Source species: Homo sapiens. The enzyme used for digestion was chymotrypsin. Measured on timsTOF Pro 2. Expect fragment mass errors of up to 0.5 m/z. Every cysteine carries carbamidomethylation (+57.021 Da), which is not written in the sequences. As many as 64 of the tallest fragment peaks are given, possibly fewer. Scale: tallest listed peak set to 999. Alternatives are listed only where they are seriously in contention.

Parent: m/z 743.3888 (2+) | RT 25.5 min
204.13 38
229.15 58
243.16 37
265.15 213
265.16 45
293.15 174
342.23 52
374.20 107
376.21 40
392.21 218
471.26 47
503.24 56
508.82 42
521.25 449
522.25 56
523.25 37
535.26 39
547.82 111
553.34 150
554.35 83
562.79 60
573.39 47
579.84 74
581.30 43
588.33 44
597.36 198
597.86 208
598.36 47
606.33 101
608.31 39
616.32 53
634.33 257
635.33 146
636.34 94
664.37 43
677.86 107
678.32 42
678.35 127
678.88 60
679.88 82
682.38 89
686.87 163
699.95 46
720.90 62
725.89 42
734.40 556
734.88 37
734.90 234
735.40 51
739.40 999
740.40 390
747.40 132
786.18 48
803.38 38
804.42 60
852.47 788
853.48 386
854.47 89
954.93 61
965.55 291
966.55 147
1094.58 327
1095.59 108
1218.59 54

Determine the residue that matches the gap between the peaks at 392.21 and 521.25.
The difference is 129.04, which corresponds to glutamate (E), residue mass 129.04.

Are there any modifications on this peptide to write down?
Negative.

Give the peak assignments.
  553.34 y4
  682.38 y5 +E
  739.40 y6 +G
  852.47 y7 +L
  965.55 y8 +I
  1094.58 y9 +E
  547.82 y9++
  597.36 y10++ +V
  293.15 b2 +EY
  392.21 b3 +V
  521.25 b4 +E
  634.33 b5 +I
  747.40 b6 +L
  804.42 b7 +G
  677.86 b11++
  535.26 y4-H2O
  664.37 y5-H2O
  374.20 b3-H2O
  503.24 b4-H2O
  616.32 b5-H2O
  265.15 a2
  606.33 a5
  734.40 parent-H2O++
  522.25 b4 M+1
  740.40 y6 M+1
  853.48 y7 M+1
  966.55 y8 M+1
  1095.59 y9 M+1

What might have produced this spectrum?
EYVEILGEQRHL - very high, 99%

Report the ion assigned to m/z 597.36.
Ion: y10++. m/z: 597.36. Corresponds to the last 10 residues (VEILGEQRHL), charge 2+.

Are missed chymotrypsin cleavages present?
2 skipped, after Y2 and L6.